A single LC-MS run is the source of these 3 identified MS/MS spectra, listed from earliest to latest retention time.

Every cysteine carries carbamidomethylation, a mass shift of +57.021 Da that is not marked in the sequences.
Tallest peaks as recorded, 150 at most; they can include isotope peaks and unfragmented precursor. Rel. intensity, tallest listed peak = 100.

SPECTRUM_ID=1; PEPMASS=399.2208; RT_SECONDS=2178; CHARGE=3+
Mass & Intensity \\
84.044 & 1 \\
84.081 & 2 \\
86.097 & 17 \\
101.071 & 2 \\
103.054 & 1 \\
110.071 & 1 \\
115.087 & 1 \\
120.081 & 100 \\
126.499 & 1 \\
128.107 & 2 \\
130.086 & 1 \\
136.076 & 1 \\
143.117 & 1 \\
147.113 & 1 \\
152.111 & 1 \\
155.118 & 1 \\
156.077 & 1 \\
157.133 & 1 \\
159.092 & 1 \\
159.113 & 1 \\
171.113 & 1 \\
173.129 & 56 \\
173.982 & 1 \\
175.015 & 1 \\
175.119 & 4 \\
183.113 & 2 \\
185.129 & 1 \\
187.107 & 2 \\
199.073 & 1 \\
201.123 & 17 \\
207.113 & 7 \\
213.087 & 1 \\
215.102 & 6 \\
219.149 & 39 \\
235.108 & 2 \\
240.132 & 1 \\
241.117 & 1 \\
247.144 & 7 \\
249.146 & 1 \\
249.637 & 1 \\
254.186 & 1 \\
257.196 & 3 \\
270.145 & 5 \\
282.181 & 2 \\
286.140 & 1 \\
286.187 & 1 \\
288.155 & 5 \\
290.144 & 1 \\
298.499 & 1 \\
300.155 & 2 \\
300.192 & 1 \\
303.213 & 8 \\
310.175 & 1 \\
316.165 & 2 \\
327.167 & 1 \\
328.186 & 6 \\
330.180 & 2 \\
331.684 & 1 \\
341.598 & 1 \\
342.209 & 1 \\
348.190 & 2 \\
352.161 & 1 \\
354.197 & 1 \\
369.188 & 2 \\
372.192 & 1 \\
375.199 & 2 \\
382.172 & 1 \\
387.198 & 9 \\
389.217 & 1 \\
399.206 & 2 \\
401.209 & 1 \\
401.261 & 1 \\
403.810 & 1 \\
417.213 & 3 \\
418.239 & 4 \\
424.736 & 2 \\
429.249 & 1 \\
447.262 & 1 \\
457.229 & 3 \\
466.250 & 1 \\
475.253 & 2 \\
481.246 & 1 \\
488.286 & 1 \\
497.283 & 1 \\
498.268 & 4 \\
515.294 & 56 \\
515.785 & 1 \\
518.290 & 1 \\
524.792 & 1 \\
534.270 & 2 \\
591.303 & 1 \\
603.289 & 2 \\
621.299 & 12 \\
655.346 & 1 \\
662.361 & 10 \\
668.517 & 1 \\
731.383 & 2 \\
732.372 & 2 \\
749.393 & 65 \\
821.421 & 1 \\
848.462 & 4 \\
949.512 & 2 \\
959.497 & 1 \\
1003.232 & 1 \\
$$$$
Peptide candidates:
1. FVTVSFPDRK (99%)
Assignments:
Imm-K-NH3 84.081
Imm-F 120.081
y1-NH3 130.086
y1 147.113
y2++ 152.111
internal-VS-CO 159.113
internal-VT-CO 173.129
internal-VT-H2O 183.113
internal-VS 187.107
internal-VT 201.123
internal-SF-CO 207.113
internal-PD 213.087
a2 219.149
internal-SF 235.108
b2 247.144
y4-H2O++ 249.146
y4-NH3++ 249.637
internal-TVS-H2O 270.145
internal-VTV-H2O 282.181
y2-NH3 286.187
internal-TVS 288.155
internal-VTV 300.192
y2 303.213
b3-H2O 330.180
y5++ 331.684
b3 348.190
internal-PDR 369.188
y6++ 375.199
y3-NH3 401.209
y3 418.239
y7++ 424.736
b4-H2O 429.249
b4 447.262
y8-H2O++ 466.250
y8++ 475.253
y4-H2O 497.283
y4-NH3 498.268
y4 515.294
y9-H2O++ 515.785
y9++ 524.792
y5 662.361
y6-H2O 731.383
y6-NH3 732.372
y6 749.393
y7 848.462
y8 949.512

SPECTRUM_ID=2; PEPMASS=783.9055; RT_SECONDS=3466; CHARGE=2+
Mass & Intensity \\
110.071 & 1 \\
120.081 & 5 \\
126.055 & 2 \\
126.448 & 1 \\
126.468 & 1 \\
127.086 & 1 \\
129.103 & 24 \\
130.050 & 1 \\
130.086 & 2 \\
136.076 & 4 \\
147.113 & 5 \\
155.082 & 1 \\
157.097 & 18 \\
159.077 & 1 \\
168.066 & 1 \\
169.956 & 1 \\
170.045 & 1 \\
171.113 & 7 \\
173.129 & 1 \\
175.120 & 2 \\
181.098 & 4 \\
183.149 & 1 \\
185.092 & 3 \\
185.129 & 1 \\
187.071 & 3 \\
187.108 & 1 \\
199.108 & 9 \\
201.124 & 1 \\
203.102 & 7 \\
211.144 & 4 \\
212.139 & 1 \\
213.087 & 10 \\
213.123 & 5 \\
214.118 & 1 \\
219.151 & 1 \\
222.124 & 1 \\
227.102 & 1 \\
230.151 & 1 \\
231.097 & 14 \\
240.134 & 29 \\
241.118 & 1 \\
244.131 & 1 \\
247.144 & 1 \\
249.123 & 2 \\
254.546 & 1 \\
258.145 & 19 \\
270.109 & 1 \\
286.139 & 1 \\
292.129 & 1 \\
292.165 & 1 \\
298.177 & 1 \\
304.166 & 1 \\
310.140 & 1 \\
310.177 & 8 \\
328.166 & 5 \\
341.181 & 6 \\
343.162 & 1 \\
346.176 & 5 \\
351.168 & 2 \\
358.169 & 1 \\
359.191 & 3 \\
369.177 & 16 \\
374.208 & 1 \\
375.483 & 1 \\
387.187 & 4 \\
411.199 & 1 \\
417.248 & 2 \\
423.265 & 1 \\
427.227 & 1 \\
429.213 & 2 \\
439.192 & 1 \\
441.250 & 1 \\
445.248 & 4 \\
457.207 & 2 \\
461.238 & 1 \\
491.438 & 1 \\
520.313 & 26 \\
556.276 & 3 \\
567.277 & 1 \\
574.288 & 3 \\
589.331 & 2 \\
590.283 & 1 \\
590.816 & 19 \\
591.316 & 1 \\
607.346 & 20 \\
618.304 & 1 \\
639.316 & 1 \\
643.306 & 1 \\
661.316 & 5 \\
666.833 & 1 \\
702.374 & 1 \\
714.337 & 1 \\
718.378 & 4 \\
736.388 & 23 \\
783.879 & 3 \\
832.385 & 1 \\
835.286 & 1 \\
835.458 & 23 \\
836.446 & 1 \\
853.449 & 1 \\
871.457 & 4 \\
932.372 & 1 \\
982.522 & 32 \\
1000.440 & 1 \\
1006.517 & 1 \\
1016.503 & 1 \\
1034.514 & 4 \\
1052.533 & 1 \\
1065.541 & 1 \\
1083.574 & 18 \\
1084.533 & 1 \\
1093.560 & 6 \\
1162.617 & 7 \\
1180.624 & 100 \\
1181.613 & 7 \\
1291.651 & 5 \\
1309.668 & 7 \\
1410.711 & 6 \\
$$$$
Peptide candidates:
1. GVTEPTFVESPLYK (99%)
Assignments:
Imm-F 120.081
a2 129.103
y1-NH3 130.086
Imm-Y 136.076
y1 147.113
b2 157.097
internal-PT-CO 171.113
internal-VT-CO 173.129
internal-PT-H2O 181.098
internal-PL-CO 183.149
internal-SP 185.092
internal-PT 199.108
internal-VT 201.124
internal-TE-CO 203.102
internal-PL 211.144
internal-TE-H2O 213.087
internal-FV-CO 219.151
internal-EP 227.102
a3 230.151
internal-TE 231.097
b3-H2O 240.134
internal-FV 247.144
internal-TF 249.123
b3 258.145
y2-H2O 292.165
internal-SPL 298.177
y2 310.177
internal-PTF-H2O 328.166
internal-PTF 346.176
a4 359.191
b4-H2O 369.177
internal-PLY 374.208
b4 387.187
y3 423.265
internal-PTFV 445.248
internal-SPLY 461.238
y4 520.313
b6-H2O 567.277
internal-PTFVE 574.288
y5-H2O 589.331
y10++ 590.816
y10++ iso1 591.316
y5 607.346
internal-PTFVES 661.316
y6-H2O 718.378
y6 736.388
y7 835.458
y8 982.522
y9 1083.574
y10-H2O 1162.617
y10 1180.624
y11-H2O 1291.651
y11 1309.668
y12 1410.711

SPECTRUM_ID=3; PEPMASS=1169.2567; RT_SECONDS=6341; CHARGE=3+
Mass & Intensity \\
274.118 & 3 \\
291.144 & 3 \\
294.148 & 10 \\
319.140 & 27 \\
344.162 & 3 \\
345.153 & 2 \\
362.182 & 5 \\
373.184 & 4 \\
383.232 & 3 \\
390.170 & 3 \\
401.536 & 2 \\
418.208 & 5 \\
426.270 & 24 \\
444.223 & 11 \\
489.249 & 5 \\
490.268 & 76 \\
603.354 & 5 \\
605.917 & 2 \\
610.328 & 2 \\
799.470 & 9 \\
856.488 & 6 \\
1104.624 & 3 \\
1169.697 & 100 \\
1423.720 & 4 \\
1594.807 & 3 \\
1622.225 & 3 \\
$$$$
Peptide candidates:
1. GNFVAPTLLTDVNHTMTVMTEETFGPVIPVM(+15.99)K (90%)
Assignments:
a3 291.144
y2 294.148
b3 319.140
internal-PVM(+15.99) 344.162
b4 418.208
y4-CH4SO 426.270
b5 489.249
y4 490.268
y5 603.354
y7 799.470
y8 856.488
y10 1104.624
y14 1594.807

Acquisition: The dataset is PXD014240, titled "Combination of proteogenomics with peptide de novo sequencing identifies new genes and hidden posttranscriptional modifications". The sample was obtained from Sordaria macrospora. Experimental condition: strain: R19027 (wild type); genotype: wild type; genome: PRJNA391581; material: mycelium; time: 7 days; medium: BMM liquid medium; method: trypsin digestion, pH 8. Digestion enzyme: trypsin.